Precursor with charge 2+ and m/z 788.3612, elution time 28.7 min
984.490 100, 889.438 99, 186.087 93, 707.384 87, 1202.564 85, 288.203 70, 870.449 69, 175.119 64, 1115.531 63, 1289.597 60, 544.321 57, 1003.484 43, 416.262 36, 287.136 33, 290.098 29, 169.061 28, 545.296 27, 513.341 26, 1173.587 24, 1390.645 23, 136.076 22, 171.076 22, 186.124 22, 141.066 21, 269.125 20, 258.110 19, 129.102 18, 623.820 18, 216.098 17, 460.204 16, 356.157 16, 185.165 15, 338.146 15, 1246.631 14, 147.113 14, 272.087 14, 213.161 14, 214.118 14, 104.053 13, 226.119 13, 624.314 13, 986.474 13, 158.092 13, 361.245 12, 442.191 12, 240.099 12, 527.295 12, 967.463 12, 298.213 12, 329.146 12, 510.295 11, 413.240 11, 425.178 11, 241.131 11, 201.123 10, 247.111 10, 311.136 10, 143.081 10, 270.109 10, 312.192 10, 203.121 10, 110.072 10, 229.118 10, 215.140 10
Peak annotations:
y1: 175.119
y2: 288.203
y3: 416.262
y4: 544.321
y5: 707.384
y6: 870.449
y7: 984.490
y8: 1115.531
y9: 1202.564
y10: 1289.597
y11: 1390.645
b2: 186.087
b3: 287.136
y4-17: 527.295
y7-17: 967.463
b2-17: 169.061
b3-18: 269.125
b3-17: 270.109
b4-18: 356.157
a2: 158.092
internal NT: 216.098
Imm-M: 104.053
Imm-Y: 136.076
Call: ANTSSMNYYQQLR [90%]
Chemical formula: C66H102N20O23S; Precursor error: -4.4 ppm; Matched intensity: 58%; Neutral mass: 1574.708 Da; Stretches of unproven order: A1-N2

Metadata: The protease here was trypsin. Spectra from Q Exactive.